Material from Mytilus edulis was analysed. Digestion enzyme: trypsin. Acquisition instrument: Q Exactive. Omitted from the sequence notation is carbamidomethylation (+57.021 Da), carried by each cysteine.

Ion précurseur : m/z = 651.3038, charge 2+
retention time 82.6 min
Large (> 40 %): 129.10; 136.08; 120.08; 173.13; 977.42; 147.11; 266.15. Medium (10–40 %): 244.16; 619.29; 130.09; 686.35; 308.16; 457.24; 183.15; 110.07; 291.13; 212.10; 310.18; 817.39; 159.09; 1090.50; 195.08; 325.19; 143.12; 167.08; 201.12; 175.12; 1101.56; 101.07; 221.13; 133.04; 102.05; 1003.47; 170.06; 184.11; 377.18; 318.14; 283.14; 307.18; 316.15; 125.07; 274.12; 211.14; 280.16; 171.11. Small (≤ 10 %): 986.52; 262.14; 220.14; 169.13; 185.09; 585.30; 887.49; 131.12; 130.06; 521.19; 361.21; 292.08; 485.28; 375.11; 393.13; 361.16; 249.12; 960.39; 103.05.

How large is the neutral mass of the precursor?
Computed: 1300.593 Da. Method: (m/z − 1.00728) × 2.

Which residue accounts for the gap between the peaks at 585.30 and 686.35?
Difference 101.05, in line with threonine (T) (residue mass 101.05).

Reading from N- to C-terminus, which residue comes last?
Lysine, symbol K.

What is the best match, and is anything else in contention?
NPLCMTQFYK - 99%

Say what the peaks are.
129.10 is y1-H2O, 136.08 is imm Y, 120.08 is imm F, 977.42 is y7, 147.11 is y1, 130.09 is y1-NH3, 686.35 is y5, 308.16 is b3-NH3, 457.24 is y3, 212.10 is b2, 310.18 is y2, 817.39 is y6, 1090.50 is y8, 195.08 is b2-NH3, 325.19 is b3, 101.07 is imm Q, 133.04 is imm C(cam), 184.11 is a2, 377.18 is internal-TQF, 307.18 is b3-H2O, 585.30 is y4, 521.19 is internal-CMTQ, 375.11 is internal-CMT-H2O, 393.13 is internal-CMT, 361.16 is internal-MTQ, 960.39 is y7-NH3

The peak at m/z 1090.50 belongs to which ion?
The identity of the m/z 1090.50 peak is y8: the last 8 residues (LCMTQFYK), charge 1+.